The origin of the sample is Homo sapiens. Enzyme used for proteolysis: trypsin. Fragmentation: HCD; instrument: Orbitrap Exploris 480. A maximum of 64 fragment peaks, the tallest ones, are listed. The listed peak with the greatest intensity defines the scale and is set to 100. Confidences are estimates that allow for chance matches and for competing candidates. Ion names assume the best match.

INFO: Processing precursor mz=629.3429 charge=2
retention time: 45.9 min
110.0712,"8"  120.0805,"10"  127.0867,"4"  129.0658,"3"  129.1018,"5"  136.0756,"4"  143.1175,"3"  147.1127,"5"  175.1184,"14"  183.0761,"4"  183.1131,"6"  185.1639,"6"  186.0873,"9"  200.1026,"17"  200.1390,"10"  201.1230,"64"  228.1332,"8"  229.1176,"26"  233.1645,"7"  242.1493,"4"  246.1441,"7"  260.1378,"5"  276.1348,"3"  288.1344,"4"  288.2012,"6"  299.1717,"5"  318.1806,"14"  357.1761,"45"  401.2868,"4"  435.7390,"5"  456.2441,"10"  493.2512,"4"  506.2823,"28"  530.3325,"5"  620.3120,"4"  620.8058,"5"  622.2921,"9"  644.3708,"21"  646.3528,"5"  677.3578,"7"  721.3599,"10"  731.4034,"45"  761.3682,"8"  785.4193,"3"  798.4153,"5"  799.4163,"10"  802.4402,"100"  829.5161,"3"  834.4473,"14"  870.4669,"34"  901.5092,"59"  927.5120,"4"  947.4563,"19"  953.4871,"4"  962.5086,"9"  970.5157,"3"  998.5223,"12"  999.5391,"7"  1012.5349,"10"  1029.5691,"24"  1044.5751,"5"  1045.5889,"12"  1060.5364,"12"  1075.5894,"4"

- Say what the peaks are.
  y1 +R 175.1184
y2 +L 288.2012
y3 +I 401.2868
y4 +E 530.3325
y5 +N 644.3708
y6 +S 731.4034
y7 +A 802.4402
y8 +V 901.5092
y9 +Q 1029.5691
b2 +DI 229.1176
b3 +Q 357.1761
b4 +V 456.2441
y7-NH3 785.4193
y9-NH3 1012.5349
y9-H2O++ 506.2823
a2 201.1230
int QV-CO 200.1390
int QV 228.1332
int IQ 242.1493
int QVA 299.1717

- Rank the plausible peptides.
  DIQVASNEILR, probability 99%

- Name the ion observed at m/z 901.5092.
  m/z 901.5092 is assigned as y8, that is, the last 8 residues (VASNEILR), charge 1+.

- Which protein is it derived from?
  Ectonucleoside triphosphate diphosphohydrolase 1 (ENTPD1, P49961), residues 269 to 279.

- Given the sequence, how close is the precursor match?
  We calculate m/z 629.3435, so the error is -1.0 ppm.

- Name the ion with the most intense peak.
  m/z 802.4402 = y7; the last 7 residues (ASNEILR), charge 1+.